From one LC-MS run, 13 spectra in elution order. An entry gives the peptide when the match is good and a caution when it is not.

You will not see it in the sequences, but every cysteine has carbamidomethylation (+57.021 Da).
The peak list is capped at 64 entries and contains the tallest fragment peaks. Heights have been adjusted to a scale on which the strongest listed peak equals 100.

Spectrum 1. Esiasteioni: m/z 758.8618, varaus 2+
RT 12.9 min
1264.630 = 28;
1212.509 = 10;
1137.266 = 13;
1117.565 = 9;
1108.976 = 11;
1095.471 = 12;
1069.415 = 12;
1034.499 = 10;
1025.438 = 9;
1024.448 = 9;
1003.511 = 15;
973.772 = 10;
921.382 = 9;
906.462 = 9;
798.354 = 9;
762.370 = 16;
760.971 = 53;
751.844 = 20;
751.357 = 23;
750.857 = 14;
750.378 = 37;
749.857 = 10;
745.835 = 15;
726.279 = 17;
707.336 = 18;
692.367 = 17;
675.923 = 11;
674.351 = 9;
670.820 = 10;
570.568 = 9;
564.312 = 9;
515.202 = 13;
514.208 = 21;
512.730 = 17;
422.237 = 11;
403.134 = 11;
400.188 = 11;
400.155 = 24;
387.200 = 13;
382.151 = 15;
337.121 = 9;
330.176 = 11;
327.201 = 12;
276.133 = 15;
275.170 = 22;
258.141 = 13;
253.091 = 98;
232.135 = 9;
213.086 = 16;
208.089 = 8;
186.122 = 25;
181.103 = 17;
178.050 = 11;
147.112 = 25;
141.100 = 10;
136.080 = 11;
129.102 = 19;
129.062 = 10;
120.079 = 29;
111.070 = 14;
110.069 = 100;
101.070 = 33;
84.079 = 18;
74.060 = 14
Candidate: HDFNPDVQAAFQK (0.99)
PTMs: none
Chemical formula: C68H97N19O21
Precursor error: -1.1 ppm
Bonds covered: 11 of 12
Order not fixed by the main ion series: H1-D2
Ions assigned: 147.11: y1 | 275.17: y2 | 422.24: y3 | 564.31: y5 | 692.37: y6 | 906.46: y8 | 1003.51: y9 | 1117.57: y10 | 1264.63: y11 | 253.09: b2 | 400.16: b3 | 514.21: b4 | 726.28: b6 | 1024.45: b9 | 512.73: b9²⁺ | 1095.47: b10 | 129.10: y1-H2O | 258.14: y2-NH3 | 382.15: b3-H2O | 749.86: precursor-H2O²⁺ | 213.09: int. PD | 276.13: int. FQ | 84.08: Imm-K-NH3 | 101.07: Imm-Q | 110.07: Imm-H | 120.08: Imm-F

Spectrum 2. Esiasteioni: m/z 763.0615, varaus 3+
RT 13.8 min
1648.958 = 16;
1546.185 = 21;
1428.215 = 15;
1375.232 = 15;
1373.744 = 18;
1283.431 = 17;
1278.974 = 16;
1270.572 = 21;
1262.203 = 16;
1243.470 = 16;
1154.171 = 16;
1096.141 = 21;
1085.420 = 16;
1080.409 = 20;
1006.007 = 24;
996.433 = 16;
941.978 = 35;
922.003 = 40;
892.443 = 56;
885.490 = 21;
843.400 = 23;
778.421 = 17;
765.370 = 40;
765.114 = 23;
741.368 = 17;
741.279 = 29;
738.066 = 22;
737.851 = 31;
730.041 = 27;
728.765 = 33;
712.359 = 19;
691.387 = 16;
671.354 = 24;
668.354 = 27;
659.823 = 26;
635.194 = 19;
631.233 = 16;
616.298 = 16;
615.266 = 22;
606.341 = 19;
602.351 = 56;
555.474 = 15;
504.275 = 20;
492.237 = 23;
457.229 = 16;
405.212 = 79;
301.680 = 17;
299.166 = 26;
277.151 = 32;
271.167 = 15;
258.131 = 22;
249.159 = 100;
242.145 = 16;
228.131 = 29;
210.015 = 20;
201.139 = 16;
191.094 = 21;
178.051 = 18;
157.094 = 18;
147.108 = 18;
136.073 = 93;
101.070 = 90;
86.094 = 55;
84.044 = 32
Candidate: YLQVTTVNSHGSDPSVPSGLTK (0.60)
Ions assigned: 602.35: y6 | 301.68: y6²⁺ | 885.49: y9 | 892.44: y18²⁺ | 941.98: y19²⁺ | 1006.01: y20²⁺ | 277.15: b2 | 405.21: b3 | 504.28: b4 | 843.40: b16²⁺ | 741.37: b14-H2O²⁺ | 249.16: a2 | 84.04: Imm-Q-NH3 | 86.09: Imm-L/I | 101.07: Imm-Q | 136.07: Imm-Y

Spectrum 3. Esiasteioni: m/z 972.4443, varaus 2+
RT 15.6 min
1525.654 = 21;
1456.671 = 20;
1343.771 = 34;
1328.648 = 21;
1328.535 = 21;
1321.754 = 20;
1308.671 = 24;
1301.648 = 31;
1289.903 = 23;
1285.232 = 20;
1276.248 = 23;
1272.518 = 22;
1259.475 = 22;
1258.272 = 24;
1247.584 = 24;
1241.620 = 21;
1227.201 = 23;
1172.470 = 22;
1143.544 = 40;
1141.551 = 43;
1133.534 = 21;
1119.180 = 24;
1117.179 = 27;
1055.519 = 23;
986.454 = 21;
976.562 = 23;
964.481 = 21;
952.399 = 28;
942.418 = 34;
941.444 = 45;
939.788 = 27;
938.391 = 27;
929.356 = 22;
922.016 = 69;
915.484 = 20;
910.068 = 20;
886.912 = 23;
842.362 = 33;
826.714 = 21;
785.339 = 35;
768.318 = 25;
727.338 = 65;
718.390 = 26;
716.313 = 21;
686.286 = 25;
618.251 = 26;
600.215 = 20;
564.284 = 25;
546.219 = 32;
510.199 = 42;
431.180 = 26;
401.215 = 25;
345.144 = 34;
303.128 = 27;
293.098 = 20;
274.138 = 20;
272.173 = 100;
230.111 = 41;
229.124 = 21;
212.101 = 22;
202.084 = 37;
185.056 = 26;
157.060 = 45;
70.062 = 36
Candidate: SNTQDASVSIVDYYEPR (0.99)
PTMs: none
Chemical formula: C83H126N22O32
Precursor error: -8.6 ppm
Bonds covered: 10 of 16
Order not fixed by the main ion series: S1-N2, Q4-D5, A6-V8, S9-I10, P16-R17
Ions assigned: 272.17: y2 | 401.22: y3 | 564.28: y4 | 727.34: y5 | 842.36: y6 | 941.44: y7 | 1141.55: y9 | 202.08: b2 | 303.13: b3 | 546.22: b5 | 185.06: b2-NH3 | 600.22: b6-NH3 | 686.29: b7-H2O | 785.34: b8-H2O | 986.45: b10-NH3 | 1525.65: b14-H2O | 345.14: int. TQD | 70.06: Imm-P

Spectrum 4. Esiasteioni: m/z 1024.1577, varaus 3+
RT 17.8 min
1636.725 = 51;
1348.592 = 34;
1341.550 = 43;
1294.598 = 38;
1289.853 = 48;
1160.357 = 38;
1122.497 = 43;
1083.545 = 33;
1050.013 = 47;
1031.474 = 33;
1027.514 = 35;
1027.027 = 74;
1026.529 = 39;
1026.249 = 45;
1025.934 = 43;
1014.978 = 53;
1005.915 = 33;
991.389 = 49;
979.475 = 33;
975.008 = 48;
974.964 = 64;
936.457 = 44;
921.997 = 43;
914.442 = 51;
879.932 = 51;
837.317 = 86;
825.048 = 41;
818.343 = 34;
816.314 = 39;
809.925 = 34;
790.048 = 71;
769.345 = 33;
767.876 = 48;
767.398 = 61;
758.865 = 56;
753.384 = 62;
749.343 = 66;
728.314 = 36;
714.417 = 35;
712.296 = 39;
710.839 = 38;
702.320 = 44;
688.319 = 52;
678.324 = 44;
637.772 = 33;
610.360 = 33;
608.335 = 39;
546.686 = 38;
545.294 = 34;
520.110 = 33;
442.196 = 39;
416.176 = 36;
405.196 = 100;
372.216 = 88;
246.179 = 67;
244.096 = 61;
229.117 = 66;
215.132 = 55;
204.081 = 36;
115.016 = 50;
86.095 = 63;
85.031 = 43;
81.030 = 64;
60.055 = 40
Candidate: SHALGNQNLENEILLEGDDDTLSSVEEK as its M+1 isotope (0.15); alternatively SHALGN(deam)QNLENEILLEGDDDTLSSVEEK (0.10); alternatively SHALGNQN(deam)LENEILLEGDDDTLSSVEEK (0.05)
The extra dalton could be deamidation or an isotope peak.
Ions assigned, assuming the first: 405.20: y3 | 678.32: y6 | 1122.50: y10 | 712.30: y13²⁺ | 710.84: b13²⁺ | 767.40: b14²⁺ | 702.32: b13-NH3²⁺ | 758.87: b14-NH3²⁺ | 879.93: b16-NH3²⁺ | 86.10: Imm-L/I

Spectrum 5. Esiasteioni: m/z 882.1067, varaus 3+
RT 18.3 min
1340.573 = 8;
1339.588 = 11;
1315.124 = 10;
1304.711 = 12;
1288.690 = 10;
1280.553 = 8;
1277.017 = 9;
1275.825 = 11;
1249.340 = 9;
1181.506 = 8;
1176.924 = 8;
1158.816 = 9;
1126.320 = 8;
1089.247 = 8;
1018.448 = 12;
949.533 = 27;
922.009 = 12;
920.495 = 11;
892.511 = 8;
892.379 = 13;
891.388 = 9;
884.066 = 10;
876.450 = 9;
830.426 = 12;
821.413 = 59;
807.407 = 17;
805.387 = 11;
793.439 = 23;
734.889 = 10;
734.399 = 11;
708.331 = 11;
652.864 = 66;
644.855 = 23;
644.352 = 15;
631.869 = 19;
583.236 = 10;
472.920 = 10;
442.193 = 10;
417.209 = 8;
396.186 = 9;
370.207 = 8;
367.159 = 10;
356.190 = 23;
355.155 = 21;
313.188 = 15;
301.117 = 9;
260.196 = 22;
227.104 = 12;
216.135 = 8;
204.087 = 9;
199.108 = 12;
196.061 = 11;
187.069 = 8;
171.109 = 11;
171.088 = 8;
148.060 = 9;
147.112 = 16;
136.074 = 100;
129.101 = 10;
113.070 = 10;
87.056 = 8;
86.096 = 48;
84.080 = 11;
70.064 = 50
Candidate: ASPEQSYQGDLYPTRGVGYEAILK as its M+2 isotope (0.75); alternatively ASPEQ(deam)SYQGDLYPTRGVGYEAILK as its M+1 isotope (0.10)
The extra dalton could be deamidation or an isotope peak.
Ions assigned, assuming the first: 147.11: y1 | 260.20: y2 | 793.44: y7 | 892.51: y8 | 949.53: y9 | 891.39: b8 | 1339.59: b12 | 129.10: y1-H2O | 367.16: b4-H2O | 583.24: b6-NH3 | 442.19: int. SPEQ | 70.06: Imm-P | 84.08: Imm-K-NH3 | 86.10: Imm-L/I | 136.07: Imm-Y

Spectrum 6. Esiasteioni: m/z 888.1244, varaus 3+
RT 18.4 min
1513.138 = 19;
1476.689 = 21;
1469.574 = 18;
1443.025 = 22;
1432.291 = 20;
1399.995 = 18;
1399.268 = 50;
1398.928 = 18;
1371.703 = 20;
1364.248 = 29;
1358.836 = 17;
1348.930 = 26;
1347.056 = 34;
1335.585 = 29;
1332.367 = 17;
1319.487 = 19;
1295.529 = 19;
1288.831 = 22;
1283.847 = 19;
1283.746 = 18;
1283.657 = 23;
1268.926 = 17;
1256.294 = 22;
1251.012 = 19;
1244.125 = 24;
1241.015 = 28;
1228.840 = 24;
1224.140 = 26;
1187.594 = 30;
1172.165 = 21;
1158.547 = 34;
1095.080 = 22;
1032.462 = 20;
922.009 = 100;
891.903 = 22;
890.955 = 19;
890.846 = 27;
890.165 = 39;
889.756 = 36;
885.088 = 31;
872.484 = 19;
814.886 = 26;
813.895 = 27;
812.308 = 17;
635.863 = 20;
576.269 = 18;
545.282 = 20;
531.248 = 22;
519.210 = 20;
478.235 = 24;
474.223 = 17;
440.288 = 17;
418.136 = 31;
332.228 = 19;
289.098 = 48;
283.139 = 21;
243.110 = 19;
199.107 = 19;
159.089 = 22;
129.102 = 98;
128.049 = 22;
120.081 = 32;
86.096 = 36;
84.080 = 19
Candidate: none found

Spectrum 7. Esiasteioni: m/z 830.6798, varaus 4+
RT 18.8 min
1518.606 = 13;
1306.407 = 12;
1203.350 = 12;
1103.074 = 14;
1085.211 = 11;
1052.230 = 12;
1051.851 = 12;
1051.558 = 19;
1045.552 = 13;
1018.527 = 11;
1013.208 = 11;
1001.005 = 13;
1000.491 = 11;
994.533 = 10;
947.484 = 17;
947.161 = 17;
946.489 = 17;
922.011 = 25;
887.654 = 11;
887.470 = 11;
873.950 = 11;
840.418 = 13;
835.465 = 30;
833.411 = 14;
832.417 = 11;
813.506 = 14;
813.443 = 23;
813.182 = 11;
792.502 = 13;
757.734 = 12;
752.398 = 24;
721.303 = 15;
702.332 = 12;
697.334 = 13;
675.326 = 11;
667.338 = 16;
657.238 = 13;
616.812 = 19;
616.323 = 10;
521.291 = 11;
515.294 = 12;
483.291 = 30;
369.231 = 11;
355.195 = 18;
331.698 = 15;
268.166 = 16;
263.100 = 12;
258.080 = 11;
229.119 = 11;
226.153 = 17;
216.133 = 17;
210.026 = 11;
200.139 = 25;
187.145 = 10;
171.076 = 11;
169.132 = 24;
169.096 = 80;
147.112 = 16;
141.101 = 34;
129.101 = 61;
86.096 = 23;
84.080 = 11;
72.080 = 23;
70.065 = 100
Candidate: APVSKPGPTPPSDTN(deam)GIAKPPFLSGENPFATVK (0.75)
Ions assigned: 147.11: y1 | 331.70: y6²⁺ | 752.40: y14²⁺ | 994.53: y19²⁺ | 946.49: y28³⁺ | 169.10: b2 | 268.17: b3 | 355.20: b4 | 483.29: b5 | 835.47: b9 | 515.29: b11²⁺ | 616.32: b13²⁺ | 757.73: b23³⁺ | 129.10: y1-H2O | 887.47: y8-H2O | 141.10: a2 | 200.14: int. AK | 216.13: int. SK | 226.15: int. KP | 70.07: Imm-P | 72.08: Imm-V | 84.08: Imm-K-NH3 | 86.10: Imm-L/I

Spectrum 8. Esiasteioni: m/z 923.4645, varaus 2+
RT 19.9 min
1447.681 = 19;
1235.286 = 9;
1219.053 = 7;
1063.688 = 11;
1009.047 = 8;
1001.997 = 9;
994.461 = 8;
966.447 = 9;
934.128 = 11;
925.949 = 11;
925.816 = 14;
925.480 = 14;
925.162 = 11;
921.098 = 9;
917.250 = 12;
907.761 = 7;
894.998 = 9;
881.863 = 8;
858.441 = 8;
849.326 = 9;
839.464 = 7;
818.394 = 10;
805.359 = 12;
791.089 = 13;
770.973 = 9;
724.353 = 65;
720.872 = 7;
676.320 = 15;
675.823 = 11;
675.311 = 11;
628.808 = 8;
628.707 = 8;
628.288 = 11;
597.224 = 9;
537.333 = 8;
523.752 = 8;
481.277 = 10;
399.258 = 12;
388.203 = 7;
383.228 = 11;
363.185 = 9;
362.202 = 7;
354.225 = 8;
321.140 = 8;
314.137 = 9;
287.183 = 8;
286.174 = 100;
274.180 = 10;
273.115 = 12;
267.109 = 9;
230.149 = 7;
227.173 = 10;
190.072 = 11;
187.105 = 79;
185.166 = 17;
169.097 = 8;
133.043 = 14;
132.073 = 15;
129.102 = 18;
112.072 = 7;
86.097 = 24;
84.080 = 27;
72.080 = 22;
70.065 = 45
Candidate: SVVIPPPDYLECLSTR (0.45)
Ions assigned: 675.82: y11²⁺ | 1447.68: y12 | 724.35: y12²⁺ | 187.11: b2 | 286.17: b3 | 399.26: b4 | 169.10: b2-H2O | 70.07: Imm-P | 72.08: Imm-V | 86.10: Imm-L/I | 133.04: Imm-C(cam) | 676.32: y11²⁺ iso1

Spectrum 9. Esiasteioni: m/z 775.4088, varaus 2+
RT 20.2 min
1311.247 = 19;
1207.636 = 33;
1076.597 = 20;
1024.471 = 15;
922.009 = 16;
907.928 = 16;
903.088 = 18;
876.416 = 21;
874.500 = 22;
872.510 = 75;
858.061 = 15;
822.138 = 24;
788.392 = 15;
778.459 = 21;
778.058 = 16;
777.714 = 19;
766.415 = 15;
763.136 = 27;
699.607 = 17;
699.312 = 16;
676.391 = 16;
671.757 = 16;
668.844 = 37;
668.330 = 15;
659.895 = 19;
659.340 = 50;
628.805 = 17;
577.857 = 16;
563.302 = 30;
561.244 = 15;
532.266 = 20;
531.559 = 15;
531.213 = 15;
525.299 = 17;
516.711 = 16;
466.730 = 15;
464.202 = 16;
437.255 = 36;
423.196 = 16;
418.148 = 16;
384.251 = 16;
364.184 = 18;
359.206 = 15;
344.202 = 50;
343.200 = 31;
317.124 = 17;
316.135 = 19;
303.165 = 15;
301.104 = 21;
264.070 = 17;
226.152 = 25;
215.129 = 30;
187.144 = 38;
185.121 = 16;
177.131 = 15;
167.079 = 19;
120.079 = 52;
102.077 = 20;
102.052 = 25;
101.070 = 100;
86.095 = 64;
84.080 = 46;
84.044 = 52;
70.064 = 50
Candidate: TLQMGFPVITVDTK (0.50)
Ions assigned: 563.30: y5 | 676.39: y6 | 872.51: y8 | 1076.60: y10 | 1207.64: y11 | 343.20: b3 | 659.34: y12-H2O²⁺ | 187.14: a2 | 766.42: precursor-H2O²⁺ | 70.06: Imm-P | 84.04: Imm-Q-NH3 | 84.08: Imm-K-NH3 | 86.10: Imm-L/I | 101.07: Imm-Q | 120.08: Imm-F

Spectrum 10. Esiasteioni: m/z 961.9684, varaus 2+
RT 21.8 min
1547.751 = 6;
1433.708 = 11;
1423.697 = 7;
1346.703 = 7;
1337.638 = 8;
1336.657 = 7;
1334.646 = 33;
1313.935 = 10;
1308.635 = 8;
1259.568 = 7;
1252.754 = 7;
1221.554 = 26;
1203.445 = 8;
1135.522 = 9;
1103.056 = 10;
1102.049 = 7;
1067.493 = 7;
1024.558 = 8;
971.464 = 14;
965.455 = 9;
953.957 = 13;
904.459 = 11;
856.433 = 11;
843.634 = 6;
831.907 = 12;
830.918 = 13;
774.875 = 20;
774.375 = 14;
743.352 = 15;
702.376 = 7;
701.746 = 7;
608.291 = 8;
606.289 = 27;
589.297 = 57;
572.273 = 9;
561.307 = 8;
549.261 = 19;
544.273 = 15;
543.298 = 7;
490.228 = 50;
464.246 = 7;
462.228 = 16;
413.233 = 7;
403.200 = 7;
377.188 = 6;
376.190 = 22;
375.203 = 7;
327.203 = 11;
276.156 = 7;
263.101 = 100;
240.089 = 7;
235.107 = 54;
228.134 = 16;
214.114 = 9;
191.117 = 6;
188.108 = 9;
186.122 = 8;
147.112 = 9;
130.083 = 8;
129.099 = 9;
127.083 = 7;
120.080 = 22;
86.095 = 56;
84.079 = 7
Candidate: DFINVLSYDLHGSWEK (0.99)
PTMs: none
Chemical formula: C89H127N21O27
Precursor error: +0.6 ppm
Bonds covered: 14 of 15
Order not fixed by the main ion series: S7-Y8
Ions assigned: 147.11: y1 | 276.16: y2 | 462.23: y3 | 549.26: y4 | 606.29: y5 | 743.35: y6 | 856.43: y7 | 971.46: y8 | 1221.55: y10 | 1334.65: y11 | 1433.71: y12 | 1547.75: y13 | 774.38: y13²⁺ | 830.92: y14²⁺ | 904.46: y15²⁺ | 263.10: b2 | 376.19: b3 | 490.23: b4 | 589.30: b5 | 702.38: b6 | 1067.49: b9 | 572.27: b5-NH3 | 235.11: a2 | 561.31: a5 | 228.13: int. IN | 327.20: int. INV | 375.20: int. FIN | 86.10: Imm-L/I | 120.08: Imm-F | 774.88: y13²⁺ iso1

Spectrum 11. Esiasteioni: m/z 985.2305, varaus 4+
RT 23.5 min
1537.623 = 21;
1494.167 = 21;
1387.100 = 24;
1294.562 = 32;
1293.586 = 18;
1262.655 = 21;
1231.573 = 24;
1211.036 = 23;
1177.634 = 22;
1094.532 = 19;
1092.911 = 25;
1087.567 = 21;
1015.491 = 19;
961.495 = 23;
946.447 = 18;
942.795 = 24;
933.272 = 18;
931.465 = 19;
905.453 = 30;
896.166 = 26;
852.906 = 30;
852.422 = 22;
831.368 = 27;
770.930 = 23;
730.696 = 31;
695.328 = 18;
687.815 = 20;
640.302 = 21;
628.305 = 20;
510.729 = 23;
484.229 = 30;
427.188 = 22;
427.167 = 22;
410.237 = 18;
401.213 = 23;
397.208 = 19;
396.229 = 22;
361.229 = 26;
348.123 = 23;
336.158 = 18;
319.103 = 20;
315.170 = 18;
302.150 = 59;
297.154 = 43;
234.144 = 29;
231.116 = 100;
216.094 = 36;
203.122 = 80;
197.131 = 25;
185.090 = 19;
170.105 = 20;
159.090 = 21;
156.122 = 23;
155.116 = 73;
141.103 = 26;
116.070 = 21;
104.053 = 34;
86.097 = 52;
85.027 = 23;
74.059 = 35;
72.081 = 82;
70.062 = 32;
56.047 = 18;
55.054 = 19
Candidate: VMAVDALASSHPLTTPAEEVNTPAQISEMFDSISYSK as its M+1 isotope (0.35); alternatively VMAVDALASSHPLTTPAEEVN(deam)TPAQISEMFDSISYSK (0.10); alternatively VMAVDALASSHPLTTPAEEVNTPAQ(deam)ISEMFDSISYSK (0.05)
Ions assigned, assuming the first: 234.14: y2 | 397.21: y3 | 946.45: y8 | 231.12: b2 | 302.15: b3 | 203.12: a2 | 297.15: int. PAQ | 348.12: int. SEM | 410.24: int. PAQI | 72.08: Imm-V | 74.06: Imm-T | 86.10: Imm-L/I | 104.05: Imm-M

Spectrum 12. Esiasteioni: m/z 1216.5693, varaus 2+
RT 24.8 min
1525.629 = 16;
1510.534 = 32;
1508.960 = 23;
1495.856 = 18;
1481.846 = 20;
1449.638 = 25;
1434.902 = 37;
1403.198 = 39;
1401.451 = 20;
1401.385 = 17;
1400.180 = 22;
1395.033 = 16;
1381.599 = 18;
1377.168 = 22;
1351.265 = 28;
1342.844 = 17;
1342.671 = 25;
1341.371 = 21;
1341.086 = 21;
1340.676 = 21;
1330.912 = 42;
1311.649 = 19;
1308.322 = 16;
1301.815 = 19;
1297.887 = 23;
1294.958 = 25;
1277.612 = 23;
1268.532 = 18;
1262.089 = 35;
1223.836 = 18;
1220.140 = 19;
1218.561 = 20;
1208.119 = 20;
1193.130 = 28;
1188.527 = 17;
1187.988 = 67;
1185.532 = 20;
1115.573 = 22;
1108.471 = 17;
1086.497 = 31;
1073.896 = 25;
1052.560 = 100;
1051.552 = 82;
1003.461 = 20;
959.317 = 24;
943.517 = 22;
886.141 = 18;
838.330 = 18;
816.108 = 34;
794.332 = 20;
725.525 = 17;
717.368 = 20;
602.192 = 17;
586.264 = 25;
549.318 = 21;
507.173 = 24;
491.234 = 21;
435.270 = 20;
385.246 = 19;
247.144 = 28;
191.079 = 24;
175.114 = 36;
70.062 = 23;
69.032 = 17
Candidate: VFIM(ox)DN(deam)CEELIPEYLNFIR (0.35)
Ions assigned: 435.27: y3 | 549.32: y4 | 1051.55: y8 | 247.14: b2 | 1268.53: b10 | 1381.60: b11 | 1052.56: y8 iso1

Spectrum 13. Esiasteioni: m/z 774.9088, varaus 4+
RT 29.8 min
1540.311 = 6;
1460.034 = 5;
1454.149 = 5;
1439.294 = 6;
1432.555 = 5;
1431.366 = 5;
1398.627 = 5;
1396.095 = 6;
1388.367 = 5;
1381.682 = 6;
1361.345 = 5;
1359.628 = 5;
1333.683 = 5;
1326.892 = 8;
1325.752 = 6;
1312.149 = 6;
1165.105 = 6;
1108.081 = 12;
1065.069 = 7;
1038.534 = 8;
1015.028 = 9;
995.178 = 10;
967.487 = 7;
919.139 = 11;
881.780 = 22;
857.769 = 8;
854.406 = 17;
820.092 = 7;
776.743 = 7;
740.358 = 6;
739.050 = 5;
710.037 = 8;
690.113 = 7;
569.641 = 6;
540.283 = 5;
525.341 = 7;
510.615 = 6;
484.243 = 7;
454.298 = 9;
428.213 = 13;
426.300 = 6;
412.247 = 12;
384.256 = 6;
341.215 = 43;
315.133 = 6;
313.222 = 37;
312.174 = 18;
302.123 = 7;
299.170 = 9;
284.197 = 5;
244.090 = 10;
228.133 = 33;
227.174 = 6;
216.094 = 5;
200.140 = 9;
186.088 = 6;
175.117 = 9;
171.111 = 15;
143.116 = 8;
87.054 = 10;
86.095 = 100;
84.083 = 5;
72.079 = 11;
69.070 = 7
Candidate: IGGILANELSVDEAALHAAVIAINEAIDHR as its M+1 isotope (0.50); alternatively IGGILAN(deam)ELSVDEAALHAAVIAINEAIDHR (0.35)
Ions assigned, assuming the first: 175.12: y1 | 312.17: y2 | 540.28: y4 | 740.36: y6 | 854.41: y7 | 967.49: y8 | 484.24: y8²⁺ | 1038.53: y9 | 510.62: y14³⁺ | 1015.03: y19²⁺ | 710.04: y20³⁺ | 1108.08: y21²⁺ | 739.05: y21³⁺ | 776.74: y22³⁺ | 857.77: y24³⁺ | 919.14: y26³⁺ | 171.11: b2 | 228.13: b3 | 341.22: b4 | 454.30: b5 | 525.34: b6 | 1065.07: b22²⁺ | 143.12: a2 | 200.14: a3 | 313.22: a4 | 426.30: a5 | 186.09: int. AN | 216.09: int. NE-CO | 227.17: int. IL | 244.09: int. NE | 284.20: int. GIL | 299.17: int. LAN | 428.21: int. LANE | 72.08: Imm-V | 86.10: Imm-L/I | 87.05: Imm-N

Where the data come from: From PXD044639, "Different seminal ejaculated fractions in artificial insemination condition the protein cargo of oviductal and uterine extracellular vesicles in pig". Species of origin: Sus scrofa domesticus. Sows were inseminated with one of three cumulative boar ejaculate fractions (F1 sperm-rich fraction; F2 F1 plus intermediate fraction; F3 F2 plus post-sperm-rich fraction) or left non-inseminated as controls, with five sows per group. Six days later, extracellular vesicles were isolated from oviductal and uterine flushings and their protein cargo was profiled. These runs appear to be oviductal samples, with the four groups coded A–D. Experimental condition: strain: Large White x Landrace crossbred sows; time: day 6 after onset of estrus or insemination; method: Agilent 6550 Q-TOF, reversed-phase C18, positive ESI, auto MS/MS. The proteins were cleaved with trypsin. Frag. method: CID.